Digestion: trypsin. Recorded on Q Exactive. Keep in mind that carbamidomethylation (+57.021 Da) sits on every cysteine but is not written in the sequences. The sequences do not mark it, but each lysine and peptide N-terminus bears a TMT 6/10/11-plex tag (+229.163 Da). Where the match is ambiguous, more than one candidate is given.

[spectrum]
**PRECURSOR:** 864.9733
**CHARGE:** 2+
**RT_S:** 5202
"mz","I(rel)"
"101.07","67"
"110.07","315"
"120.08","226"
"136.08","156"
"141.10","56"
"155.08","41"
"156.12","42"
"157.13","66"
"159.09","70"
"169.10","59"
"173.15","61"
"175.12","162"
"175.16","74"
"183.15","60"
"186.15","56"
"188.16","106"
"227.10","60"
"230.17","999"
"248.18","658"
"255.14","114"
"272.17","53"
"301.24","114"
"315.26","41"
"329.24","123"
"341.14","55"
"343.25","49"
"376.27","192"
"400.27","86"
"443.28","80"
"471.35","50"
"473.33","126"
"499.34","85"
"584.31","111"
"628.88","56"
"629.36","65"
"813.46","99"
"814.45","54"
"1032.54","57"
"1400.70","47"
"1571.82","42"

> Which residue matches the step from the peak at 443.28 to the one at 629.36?
Between the peaks lies a gap of 186.08, matching tryptophan (W), for which the residue mass is 186.08.

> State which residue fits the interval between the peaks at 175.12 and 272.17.
gap=97.05; residue=proline (P); residue mass=97.05

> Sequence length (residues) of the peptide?
13 residues in total.

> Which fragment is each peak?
{"101.07": "immonium Q", "120.08": "immonium F", "159.09": "immonium W", "175.12": "y1", "230.17": "cleaved tag", "255.14": "y2-NH3", "272.17": "y2", "301.24": "a1", "329.24": "b1", "443.28": "b2", "584.31": "y6", "629.36": "b3", "1032.54": "b6", "1400.70": "y12"}

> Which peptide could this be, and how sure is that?
1. VNWFQQIPGSAPR (prob. 99%)

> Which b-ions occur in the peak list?
b1, b2, b3 and b6.

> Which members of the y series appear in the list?
y1, y2, y6 and y12.